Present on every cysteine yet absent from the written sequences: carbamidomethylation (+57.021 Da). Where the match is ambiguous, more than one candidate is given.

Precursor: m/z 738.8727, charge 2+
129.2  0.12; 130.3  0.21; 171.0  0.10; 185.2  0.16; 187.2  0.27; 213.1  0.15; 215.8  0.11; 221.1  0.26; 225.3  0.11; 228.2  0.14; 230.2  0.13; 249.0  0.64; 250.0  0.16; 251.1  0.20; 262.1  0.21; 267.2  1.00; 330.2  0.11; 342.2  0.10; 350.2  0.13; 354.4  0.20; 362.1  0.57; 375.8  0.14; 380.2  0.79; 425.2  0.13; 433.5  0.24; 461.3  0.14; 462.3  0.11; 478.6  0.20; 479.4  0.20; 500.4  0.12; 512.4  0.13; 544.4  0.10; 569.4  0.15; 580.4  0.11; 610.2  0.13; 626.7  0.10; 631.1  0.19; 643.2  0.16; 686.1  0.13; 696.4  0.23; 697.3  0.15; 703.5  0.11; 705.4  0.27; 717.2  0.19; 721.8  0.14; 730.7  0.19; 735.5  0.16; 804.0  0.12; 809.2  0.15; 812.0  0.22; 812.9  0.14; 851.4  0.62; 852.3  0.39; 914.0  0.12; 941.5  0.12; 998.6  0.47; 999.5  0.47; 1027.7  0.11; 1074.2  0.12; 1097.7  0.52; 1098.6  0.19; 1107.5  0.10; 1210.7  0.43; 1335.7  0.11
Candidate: EHLVFPEISYDK
ID confidence: very high
Other possibilities: none
Calculated monoisotopic mass: 1475.7296 Da | Mass error: +0.8 ppm | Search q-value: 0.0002 | Protein match: Large ribosomal subunit protein uL5 (rplE, A0A1S1P4W9) | Residues: 143-154 | Species: Methylorubrum extorquens | Neutral mass: 1475.731 Da | Residues the ladder does not order: E1-H2, P6-I8, D11-K12
Fragment assignments:
129.2  0.12 y1-H2O; 130.3  0.21 ?; 171.0  0.10 ?; 185.2  0.16 ?; 187.2  0.27 ?; 213.1  0.15 ?; 215.8  0.11 ?; 221.1  0.26 ?; 225.3  0.11 ?; 228.2  0.14 ?; 230.2  0.13 ?; 249.0  0.64 b2-H2O; 250.0  0.16 ?; 251.1  0.20 ?; 262.1  0.21 y2; 267.2  1.00 b2; 330.2  0.11 ?; 342.2  0.10 ?; 350.2  0.13 ?; 354.4  0.20 ?; 362.1  0.57 b3-H2O or b6^2; 375.8  0.14 ?; 380.2  0.79 b3; 425.2  0.13 y3; 433.5  0.24 ?; 461.3  0.14 b4-H2O; 462.3  0.11 ?; 478.6  0.20 ?; 479.4  0.20 b4; 500.4  0.12 ?; 512.4  0.13 y4; 544.4  0.10 ?; 569.4  0.15 ?; 580.4  0.11 ?; 610.2  0.13 ?; 626.7  0.10 ?; 631.1  0.19 ?; 643.2  0.16 ?; 686.1  0.13 ?; 696.4  0.23 ?; 697.3  0.15 ?; 703.5  0.11 ?; 705.4  0.27 b6-H2O; 717.2  0.19 ?; 721.8  0.14 ?; 730.7  0.19 ?; 735.5  0.16 ?; 804.0  0.12 ?; 809.2  0.15 ?; 812.0  0.22 ?; 812.9  0.14 ?; 851.4  0.62 y7; 852.3  0.39 y7 13C; 914.0  0.12 ?; 941.5  0.12 ?; 998.6  0.47 y8; 999.5  0.47 ?; 1027.7  0.11 ?; 1074.2  0.12 ?; 1097.7  0.52 y9; 1098.6  0.19 y9 13C; 1107.5  0.10 ?; 1210.7  0.43 y10; 1335.7  0.11 ?

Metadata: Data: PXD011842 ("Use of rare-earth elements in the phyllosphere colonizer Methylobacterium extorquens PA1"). Species: Methylorubrum extorquens PA1. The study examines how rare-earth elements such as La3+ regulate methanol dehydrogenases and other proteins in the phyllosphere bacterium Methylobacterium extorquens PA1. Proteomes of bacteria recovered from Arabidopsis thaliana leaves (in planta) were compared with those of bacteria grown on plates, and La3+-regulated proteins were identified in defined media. The sample: strain: PA1; material: bacterial cells. Digestion was done with trypsin. Acquired on Orbitrap Fusion with HCD. Low-resolution MS/MS; allow 0.5 m/z on fragment masses.